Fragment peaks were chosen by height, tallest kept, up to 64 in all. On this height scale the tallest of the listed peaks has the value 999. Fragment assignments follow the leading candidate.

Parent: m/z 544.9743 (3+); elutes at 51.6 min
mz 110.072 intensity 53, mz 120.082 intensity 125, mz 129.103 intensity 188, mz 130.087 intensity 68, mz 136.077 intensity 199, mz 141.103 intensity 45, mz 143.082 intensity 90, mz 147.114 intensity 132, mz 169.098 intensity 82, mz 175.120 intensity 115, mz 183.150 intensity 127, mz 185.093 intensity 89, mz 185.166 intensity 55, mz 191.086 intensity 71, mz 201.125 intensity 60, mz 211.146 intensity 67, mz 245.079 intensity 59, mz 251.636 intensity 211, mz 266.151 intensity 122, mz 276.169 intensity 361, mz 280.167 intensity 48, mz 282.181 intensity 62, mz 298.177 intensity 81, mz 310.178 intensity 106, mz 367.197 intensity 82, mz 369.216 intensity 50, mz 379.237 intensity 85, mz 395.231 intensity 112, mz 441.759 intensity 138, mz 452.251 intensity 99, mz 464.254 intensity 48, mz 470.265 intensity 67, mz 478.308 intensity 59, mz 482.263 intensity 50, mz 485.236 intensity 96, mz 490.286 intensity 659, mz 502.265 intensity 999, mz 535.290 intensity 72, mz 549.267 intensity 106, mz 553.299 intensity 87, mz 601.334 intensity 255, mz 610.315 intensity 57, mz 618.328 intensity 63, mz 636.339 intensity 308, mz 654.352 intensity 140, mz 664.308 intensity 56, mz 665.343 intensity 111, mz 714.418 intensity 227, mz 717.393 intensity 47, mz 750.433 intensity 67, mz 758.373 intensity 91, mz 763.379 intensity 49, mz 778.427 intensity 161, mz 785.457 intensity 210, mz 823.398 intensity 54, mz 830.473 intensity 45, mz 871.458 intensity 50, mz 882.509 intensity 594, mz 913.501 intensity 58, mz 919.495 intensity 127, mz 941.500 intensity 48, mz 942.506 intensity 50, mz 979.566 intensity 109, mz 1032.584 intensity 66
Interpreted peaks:
ion	m/z
y1	175.120
y2	276.169
y4	502.265
y4 2+	251.636
y5	601.334
y6	714.418
y7	785.457
y8	882.509
y8 2+	441.759
y9	979.566
y9 2+	490.286
b2	185.093
b4	395.231
b5	482.263
b6	553.299
b7	654.352
b10	919.495
b11	1032.584
y4-NH3	485.236
b5-H2O	464.254
b6-H2O	535.290
b7-H2O	636.339
int PA-CO	141.103
int PA	169.098
int PI-CO	183.150
int IS	201.125
int PI	211.146
int PPA	266.151
int SPI-H2O	280.167
int PAL	282.181
int SPI	298.177
int ATPP	367.197
int PISA	369.216
int PPAL	379.237
int PISAT	470.265
int PPALV	478.308
Proposed peptide: PSPISATPPALVPETR
Probability correct: 99%
Modified residues: none
Monoisotopic mass: 1631.8883 Da
Precursor mass error: +7.8 ppm
Cleavages seen: 12 of 15
Protein match: F-box only protein 42 (FBXO42, Q6P3S6)
Position in protein: 372-387

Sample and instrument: The sample was taken from Homo sapiens. Enzyme: trypsin. Fragmented by HCD.